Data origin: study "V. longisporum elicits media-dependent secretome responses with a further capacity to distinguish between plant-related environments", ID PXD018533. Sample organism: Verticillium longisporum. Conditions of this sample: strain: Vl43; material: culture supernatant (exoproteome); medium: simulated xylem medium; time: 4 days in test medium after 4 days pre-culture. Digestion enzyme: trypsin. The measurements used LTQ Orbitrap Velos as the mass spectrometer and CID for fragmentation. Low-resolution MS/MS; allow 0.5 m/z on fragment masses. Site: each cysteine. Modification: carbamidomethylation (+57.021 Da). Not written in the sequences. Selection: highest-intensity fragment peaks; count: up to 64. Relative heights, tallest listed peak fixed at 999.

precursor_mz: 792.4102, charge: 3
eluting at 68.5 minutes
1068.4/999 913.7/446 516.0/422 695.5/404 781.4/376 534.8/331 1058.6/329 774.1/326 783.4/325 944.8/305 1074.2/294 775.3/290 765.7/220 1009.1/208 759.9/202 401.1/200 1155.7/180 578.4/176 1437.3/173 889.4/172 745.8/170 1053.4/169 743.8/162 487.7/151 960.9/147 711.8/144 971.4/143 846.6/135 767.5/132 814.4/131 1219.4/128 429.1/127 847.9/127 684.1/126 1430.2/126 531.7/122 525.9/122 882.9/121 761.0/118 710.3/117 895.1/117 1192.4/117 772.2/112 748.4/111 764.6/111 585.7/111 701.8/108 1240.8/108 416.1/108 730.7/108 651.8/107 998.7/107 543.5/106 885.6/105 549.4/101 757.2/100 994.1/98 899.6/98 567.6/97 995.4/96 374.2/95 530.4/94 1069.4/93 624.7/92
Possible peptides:
- EVASYPDGELMQQILDVAGVLK | 90%
Modifications: none
Chemical formula: C105H171N25O35S
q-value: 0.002
Order not shown by the fragments: E1-V2, A3-S4, P6-M11, Q12-I14, L15-V17, L21-K22
Annotated peaks: 913.7 [y17(2+)] | 781.4 [b14(2+)] | 1058.6 [b20(2+)] | 944.8 [b17(2+)] | 1074.2 [y20(2+)] | 1009.1 [b19(2+)] | 814.4 [y8] | 1192.4 [b11] | 416.1 [y4] | 651.8 [b12-H2O(2+)] | 995.4 [y18(2+)]